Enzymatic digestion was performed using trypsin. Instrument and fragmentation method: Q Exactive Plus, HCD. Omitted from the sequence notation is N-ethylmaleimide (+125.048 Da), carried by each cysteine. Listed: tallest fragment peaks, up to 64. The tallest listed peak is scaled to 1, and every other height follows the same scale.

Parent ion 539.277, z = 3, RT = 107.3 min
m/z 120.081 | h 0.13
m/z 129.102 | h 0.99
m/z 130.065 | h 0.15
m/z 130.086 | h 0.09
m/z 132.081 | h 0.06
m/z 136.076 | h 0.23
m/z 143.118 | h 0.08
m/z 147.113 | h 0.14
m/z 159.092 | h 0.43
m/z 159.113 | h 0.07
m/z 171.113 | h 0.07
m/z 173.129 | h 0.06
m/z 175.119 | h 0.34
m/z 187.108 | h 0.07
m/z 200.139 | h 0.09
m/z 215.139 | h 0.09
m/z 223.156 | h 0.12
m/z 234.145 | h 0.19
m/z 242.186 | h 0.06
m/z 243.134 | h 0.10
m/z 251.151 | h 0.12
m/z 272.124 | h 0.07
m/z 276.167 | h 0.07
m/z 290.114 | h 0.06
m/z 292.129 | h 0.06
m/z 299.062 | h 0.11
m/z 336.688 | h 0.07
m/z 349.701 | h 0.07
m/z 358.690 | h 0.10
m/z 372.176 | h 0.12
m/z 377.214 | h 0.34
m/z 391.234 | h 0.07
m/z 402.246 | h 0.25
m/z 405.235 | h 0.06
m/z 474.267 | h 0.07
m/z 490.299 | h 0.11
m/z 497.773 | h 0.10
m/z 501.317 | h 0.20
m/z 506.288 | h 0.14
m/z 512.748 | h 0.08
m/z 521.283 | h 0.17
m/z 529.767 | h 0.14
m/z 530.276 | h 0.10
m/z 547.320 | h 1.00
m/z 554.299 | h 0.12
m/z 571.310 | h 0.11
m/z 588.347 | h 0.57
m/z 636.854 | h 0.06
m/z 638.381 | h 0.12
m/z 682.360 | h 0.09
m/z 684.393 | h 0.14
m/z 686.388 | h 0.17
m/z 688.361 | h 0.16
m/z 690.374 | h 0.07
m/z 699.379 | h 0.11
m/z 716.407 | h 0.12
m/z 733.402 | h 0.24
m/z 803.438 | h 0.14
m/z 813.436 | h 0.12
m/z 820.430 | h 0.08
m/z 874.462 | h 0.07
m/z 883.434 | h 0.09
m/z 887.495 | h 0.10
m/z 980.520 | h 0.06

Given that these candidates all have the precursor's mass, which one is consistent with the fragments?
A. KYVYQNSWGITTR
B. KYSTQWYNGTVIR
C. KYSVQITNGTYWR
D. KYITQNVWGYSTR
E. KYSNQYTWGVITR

Option A.

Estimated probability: 0.99
Peak assignments: imm. Y (136.076) | imm. W (159.092) | y1 (175.119) | y2 (276.167) | y6-NH3++ (358.690) | y3 (377.214) | b3 (391.234) | y4 (490.299) | y5 (547.320) | b4 (554.299) | b5 (682.360) | y6 (733.402) | y7 (820.430) | b7 (883.434)